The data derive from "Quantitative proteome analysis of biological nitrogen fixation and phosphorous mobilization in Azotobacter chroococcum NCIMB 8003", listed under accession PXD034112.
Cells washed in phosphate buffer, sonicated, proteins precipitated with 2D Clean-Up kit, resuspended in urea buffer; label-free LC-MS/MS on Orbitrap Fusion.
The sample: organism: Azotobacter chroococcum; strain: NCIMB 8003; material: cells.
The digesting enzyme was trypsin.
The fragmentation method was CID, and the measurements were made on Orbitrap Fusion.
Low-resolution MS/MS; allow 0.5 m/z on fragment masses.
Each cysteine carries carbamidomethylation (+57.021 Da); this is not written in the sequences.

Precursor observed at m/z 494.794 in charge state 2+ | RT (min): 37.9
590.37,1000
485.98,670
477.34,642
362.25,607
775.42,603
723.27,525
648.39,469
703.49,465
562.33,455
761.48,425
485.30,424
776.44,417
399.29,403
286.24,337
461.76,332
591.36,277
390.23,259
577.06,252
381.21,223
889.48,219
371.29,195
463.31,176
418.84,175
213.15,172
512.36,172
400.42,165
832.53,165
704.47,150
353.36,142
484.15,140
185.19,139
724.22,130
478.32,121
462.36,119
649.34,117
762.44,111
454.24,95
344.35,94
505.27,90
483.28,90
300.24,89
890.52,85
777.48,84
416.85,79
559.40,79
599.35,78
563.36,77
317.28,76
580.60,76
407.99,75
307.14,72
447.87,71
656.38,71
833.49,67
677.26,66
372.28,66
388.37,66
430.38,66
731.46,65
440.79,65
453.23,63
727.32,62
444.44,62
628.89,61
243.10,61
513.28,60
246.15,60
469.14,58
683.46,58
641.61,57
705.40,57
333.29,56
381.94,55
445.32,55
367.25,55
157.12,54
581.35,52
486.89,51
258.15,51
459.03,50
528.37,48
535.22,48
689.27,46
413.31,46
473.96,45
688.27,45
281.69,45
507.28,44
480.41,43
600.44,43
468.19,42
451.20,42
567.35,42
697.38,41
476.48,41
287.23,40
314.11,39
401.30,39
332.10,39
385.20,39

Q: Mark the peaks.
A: y_2 +VK at 246.15, y_3 +S at 333.29, y_4 +G at 390.23, y_5 +S at 477.34, y_6 +I at 590.37, y_7 +I at 703.49, y_8 +E at 832.53, y_9 +G at 889.48, b_2 +VG at 157.12, b_3 +E at 286.24, b_4 +I at 399.29, b_5 +I at 512.36, b_6 +S at 599.35, b_7 +G at 656.38, b_4-H2O at 381.21, a_3 at 258.15, a_4 at 371.29, prec-H2O^2 at 485.98, y_5 13C at 478.32, b_5 13C at 513.28, y_6 13C at 591.36, y_7 13C at 704.47, y_8 13C at 833.49, y_9 13C at 890.52

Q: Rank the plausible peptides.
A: VGEIISGSVK (99%)

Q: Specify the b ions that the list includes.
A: b2, b3, b4, b5, b6 and b7.

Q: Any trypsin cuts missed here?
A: It has none.

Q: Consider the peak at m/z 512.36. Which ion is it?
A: At m/z 512.36 the ion is b_5, which denotes the first 5 residues (VGEII), charge 1+.

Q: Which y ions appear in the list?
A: y2, y3, y4, y5, y6, y7, y8 and y9.